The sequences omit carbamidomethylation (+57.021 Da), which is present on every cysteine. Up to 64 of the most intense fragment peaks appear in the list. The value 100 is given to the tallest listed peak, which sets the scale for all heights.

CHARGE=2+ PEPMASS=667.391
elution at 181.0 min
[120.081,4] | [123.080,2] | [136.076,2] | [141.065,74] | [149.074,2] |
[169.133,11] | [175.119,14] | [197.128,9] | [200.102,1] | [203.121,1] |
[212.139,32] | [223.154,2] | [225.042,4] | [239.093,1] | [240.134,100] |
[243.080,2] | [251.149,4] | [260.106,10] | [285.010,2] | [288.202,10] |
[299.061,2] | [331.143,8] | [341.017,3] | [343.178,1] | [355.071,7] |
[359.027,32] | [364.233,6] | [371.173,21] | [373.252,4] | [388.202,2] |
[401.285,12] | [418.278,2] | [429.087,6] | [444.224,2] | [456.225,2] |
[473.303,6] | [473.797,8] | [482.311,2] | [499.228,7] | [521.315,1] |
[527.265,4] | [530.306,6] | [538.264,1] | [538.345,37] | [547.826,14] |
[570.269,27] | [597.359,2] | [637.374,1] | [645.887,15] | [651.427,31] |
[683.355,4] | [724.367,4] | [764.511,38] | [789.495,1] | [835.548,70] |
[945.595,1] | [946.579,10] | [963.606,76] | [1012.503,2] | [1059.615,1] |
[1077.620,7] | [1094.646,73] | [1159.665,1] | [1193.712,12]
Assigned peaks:
175.119 → y1
288.202 → y2
401.285 → y3
538.345 → y4
651.427 → y5
764.511 → y6
835.548 → y7
418.278 → y7++
963.606 → y8
482.311 → y8++
1094.646 → y9
547.826 → y9++
1193.712 → y10
597.359 → y10++
141.065 → b1
240.134 → b2
371.173 → b3
499.228 → b4
570.269 → b5
683.355 → b6
1159.665 → b10
521.315 → y4-NH3
946.579 → y8-NH3
473.797 → y8-NH3++
1077.620 → y9-NH3
212.139 → a2
343.178 → a3
200.102 → internal QA
223.154 → internal LH-CO
251.149 → internal LH
260.106 → internal MQ
331.143 → internal MQA
364.233 → internal LLH
444.224 → internal MQAL
Putative IDs: {"(carb)-PVMQALLHIIR": "99%"}
PTMs: carbamylation on the N-terminus; Elemental formula: C60H104N18O14S; Matched intensity: 84%; Species: Homo sapiens; Measured neutral mass: 1332.767 Da; Order not fixed by the main ion series: none

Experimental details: Organism(s): Homo sapiens. enzyme=trypsin. Fragmented using HCD.